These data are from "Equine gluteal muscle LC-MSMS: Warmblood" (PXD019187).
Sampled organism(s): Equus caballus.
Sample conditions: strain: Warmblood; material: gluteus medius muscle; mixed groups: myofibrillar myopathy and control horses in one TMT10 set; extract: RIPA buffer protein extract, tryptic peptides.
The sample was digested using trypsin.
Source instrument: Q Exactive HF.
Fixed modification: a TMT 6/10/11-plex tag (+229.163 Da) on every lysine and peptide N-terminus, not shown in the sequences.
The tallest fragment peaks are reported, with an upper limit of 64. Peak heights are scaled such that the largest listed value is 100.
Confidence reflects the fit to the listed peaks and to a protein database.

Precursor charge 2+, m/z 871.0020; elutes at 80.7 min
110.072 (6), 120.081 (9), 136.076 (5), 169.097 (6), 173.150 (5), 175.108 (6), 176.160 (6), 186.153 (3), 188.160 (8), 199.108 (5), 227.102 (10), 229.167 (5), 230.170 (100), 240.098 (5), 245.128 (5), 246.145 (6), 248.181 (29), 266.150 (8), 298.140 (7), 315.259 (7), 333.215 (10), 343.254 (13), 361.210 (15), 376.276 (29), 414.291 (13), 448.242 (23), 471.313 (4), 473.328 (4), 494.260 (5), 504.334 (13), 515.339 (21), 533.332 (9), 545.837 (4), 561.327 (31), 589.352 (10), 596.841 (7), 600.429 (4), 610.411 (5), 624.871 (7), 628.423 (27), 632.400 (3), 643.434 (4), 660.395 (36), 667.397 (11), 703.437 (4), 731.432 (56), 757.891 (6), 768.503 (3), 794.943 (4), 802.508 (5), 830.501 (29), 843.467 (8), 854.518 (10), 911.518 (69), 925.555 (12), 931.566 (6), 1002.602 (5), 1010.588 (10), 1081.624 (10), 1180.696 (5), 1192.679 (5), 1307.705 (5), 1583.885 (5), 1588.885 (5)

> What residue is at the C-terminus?
The residue is lysine (K).

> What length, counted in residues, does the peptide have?
It has 11 residues.

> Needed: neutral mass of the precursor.
1739.989 Da. Working: subtract the proton mass 1.00728 from the m/z, then multiply by 2.

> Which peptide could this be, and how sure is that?
MSLVAVPFYQK [99%]

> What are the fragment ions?
- y1+ +K, 376.28
- y2+ +Q, 504.33
- y3+ +Y, 667.40
- y5+ +PF, 911.52
- y6+ +V, 1010.59
- y7+ +A, 1081.62
- y8+ +V, 1180.70
- b1+ +M, 361.21
- b2+ +S, 448.24
- b3+ +L, 561.33
- b4+ +V, 660.40
- b5+ +A, 731.43
- b6+ +V, 830.50
- a1+, 333.22
- a3+, 533.33
- a4+, 632.40
- a5+, 703.44
- a6+, 802.51
- int(PF), 245.13
- imm. F, 120.08
- imm. Y, 136.08
- cleaved tag, 230.17

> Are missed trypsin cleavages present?
It has none.